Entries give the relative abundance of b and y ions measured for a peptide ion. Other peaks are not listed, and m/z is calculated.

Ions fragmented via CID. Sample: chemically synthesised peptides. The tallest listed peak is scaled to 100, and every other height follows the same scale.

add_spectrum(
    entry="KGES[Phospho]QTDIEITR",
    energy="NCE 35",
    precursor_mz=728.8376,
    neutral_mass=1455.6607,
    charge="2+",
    productMz=np.array([276.167,315.166,356.139,373.706,389.251,413.653,424.230,470.195,482.165,488.259,518.293,571.758,591.258,610.223,631.377,636.279,664.790,711.271,746.404,826.298,847.452,939.382,975.511,1068.425,1142.509,1181.509,1328.573]),
    h=np.array([7.0,7.0,6.0,5.0,7.0,6.0,6.0,7.0,5.0,5.0,17.0,19.0,2.0,4.0,60.0,3.0,14.0,100.0,7.0,9.0,14.0,8.0,11.0,2.0,3.0,6.0,4.0]),
    annotation=["y(2)","b(3)","b(6)^2+","y(6)^2+","y(3)","b(7)^2+","y(7)^2+","b(8)^2+","b(4)","y(8)^2+","y(4)","y(9)^2+","b(10)^2+","b(5)","y(5)","y(10)^2+","y(11)^2+","b(6)","y(6)","b(7)","y(7)","b(8)","y(8)","b(9)","y(9)","b(10)","y(11)"]
)

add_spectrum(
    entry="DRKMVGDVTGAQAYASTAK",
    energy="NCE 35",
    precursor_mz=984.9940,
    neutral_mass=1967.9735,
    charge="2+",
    productMz=np.array([319.198,400.230,406.230,477.267,531.271,630.339,640.330,641.817,665.333,670.328,687.361,711.367,746.864,782.383,785.383,802.388,825.899,839.426,849.430,876.423,901.456,910.463,911.941,927.481,967.484,1002.504,1059.525,1068.532,1130.562,1167.600,1258.621,1282.627,1329.658,1339.649,1438.717,1492.721,1563.758,1569.758,1650.790,1697.853]),
    h=np.array([2.0,1.0,5.0,5.0,2.0,6.0,6.0,2.0,3.0,1.0,10.0,7.0,3.0,5.0,6.0,54.0,3.0,6.0,3.0,4.0,9.0,3.0,15.0,100.0,19.0,4.0,2.0,8.0,8.0,47.0,10.0,2.0,11.0,6.0,3.0,10.0,12.0,2.0,3.0,3.0]),
    annotation=["y(3)","b(3)","y(4)","y(5)","b(4)","b(5)","y(6)","y(13)^2+","b(13)^2+","y(14)^2+","b(6)","y(7)","b(14)^2+","b(15)^2+","y(16)^2+","b(7)","b(16)^2+","y(8)","y(17)^2+","b(17)^2+","b(8)","y(9)","b(18)^2+","y(18)^2+","y(10)","b(9)","b(10)","y(11)","b(11)","y(12)","b(12)","y(13)","b(13)","y(14)","y(15)","b(14)","b(15)","y(16)","b(16)","y(17)"]
)

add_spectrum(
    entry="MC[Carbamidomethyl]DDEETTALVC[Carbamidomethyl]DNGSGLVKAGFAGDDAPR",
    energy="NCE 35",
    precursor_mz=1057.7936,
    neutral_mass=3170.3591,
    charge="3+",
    productMz=np.array([343.209,407.105,458.236,522.132,552.775,602.309,630.284,651.175,658.852,687.362,701.321,730.878,759.389,780.217,816.410,848.390,873.924,881.265,905.411,953.939,976.448,982.313,1003.473,1095.534,1104.543,1133.985,1146.058,1162.496,1166.434,1196.582,1203.612,1261.103,1265.502,1271.548,1316.696,1325.624,1357.573,1373.717,1383.138,1415.086,1425.533,1440.651,1450.605,1520.667,1540.560,1631.814]),
    h=np.array([5.0,2.0,6.0,5.0,8.0,2.0,4.0,3.0,1.0,5.0,5.0,2.0,6.0,5.0,17.0,5.0,16.0,5.0,12.0,100.0,16.0,6.0,78.0,48.0,6.0,2.0,40.0,2.0,9.0,45.0,3.0,26.0,13.0,2.0,5.0,17.0,3.0,2.0,16.0,5.0,1.0,49.0,2.0,6.0,2.0,1.0]),
    annotation=["y(3)","b(3)","y(4)","b(4)","y(11)^2+","y(12)^2+","y(6)","b(5)","y(13)^2+","y(14)^2+","y(7)","y(15)^2+","y(16)^2+","b(6)","y(17)^2+","y(8)","y(18)^2+","b(7)","y(9)","y(19)^2+","y(10)","b(8)","y(20)^2+","y(22)^2+","y(11)","b(21)^2+","y(23)^2+","b(22)^2+","b(10)","y(24)^2+","y(12)","y(25)^2+","b(11)","b(24)^2+","y(13)","y(26)^2+","b(26)^2+","y(14)","y(27)^2+","b(27)^2+","b(12)","y(28)^2+","b(28)^2+","y(29)^2+","b(13)","y(17)"]
)

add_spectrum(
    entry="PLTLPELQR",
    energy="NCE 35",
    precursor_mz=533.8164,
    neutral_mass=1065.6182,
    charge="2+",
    productMz=np.array([211.144,312.192,321.682,416.262,425.276,485.290,545.304,642.357,755.441,856.489,892.514,969.573]),
    h=np.array([15.0,19.0,2.0,3.0,25.0,1.0,2.0,100.0,17.0,70.0,1.0,4.0]),
    annotation=["b(2)","b(3)","y(5)^2+","y(3)","b(4)","y(8)^2+","y(4)","y(5)","y(6)","y(7)","b(8)","y(8)"]
)

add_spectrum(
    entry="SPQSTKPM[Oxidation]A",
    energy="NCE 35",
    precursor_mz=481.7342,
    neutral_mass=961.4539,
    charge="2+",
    productMz=np.array([185.092,237.090,282.147,313.151,334.143,363.693,389.692,400.183,437.210,438.218,462.238,501.230,563.286,629.325,650.318,778.376]),
    h=np.array([17.0,2.0,3.0,10.0,52.0,6.0,45.0,18.0,17.0,99.0,28.0,7.0,45.0,19.0,100.0,40.0]),
    annotation=["b(2)","y(2)","y(5)^2+","b(3)","y(3)","b(7)^2+","y(7)^2+","b(4)","b(8)^2+","y(8)^2+","y(4)","b(5)","y(5)","b(6)","y(6)","y(7)"]
)